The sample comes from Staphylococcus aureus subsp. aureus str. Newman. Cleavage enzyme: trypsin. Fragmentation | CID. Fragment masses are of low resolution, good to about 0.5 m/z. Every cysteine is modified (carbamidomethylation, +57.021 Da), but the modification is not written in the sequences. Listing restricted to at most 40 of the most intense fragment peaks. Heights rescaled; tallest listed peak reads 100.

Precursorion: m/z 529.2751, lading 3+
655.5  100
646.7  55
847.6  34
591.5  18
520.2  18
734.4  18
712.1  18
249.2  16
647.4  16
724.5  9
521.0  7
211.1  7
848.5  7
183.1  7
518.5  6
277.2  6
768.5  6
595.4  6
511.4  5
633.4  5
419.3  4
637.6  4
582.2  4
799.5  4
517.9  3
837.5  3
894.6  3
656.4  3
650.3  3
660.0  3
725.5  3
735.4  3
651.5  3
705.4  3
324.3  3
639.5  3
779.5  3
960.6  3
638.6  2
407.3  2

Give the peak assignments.
249.2 is a2, 277.2 is b2, 591.5 is y10(2+), 639.5 is y5, 646.7 is y11-18(2+) or y11-17(2+), 655.5 is y11(2+), 660.0 is b11(2+), 705.4 is b6, 712.1 is y12(2+), 768.5 is y6

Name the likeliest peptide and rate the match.
YLQENGIESHFIK[+8.0142], probability 99%

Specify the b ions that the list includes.
b2, b6 and b11.